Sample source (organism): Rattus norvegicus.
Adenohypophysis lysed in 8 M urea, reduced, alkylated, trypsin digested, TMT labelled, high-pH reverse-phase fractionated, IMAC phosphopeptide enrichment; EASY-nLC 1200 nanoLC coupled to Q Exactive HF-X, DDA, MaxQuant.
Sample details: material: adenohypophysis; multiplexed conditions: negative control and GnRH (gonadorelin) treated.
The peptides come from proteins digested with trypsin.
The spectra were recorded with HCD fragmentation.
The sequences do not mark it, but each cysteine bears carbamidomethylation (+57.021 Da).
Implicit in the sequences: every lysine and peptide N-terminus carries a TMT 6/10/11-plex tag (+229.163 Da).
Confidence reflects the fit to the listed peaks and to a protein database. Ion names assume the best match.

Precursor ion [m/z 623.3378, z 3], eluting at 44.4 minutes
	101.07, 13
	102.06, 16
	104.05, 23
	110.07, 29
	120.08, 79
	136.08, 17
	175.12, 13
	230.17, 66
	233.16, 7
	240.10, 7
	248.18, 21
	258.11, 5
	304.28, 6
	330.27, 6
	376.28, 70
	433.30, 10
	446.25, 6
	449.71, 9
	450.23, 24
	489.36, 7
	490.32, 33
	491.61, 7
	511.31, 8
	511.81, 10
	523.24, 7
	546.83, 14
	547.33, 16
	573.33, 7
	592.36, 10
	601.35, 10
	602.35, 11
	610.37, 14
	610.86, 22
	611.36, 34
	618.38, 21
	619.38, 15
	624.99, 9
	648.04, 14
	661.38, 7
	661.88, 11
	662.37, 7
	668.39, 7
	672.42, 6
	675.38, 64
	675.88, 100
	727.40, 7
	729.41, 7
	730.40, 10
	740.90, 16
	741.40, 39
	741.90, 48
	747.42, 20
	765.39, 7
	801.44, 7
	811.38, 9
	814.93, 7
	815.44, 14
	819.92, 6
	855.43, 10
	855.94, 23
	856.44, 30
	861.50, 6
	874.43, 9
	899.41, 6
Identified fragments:
376.28  y1
230.17  tag ion
490.32  y2
102.06  immonium E
446.25  b2
672.42  b4
ID: SELLPAEWNSNK, carrying a sodium ion in place of a proton (+21.982 Da) at an undetermined site
Probability correct: 25%
Measured neutral mass: 1866.992 Da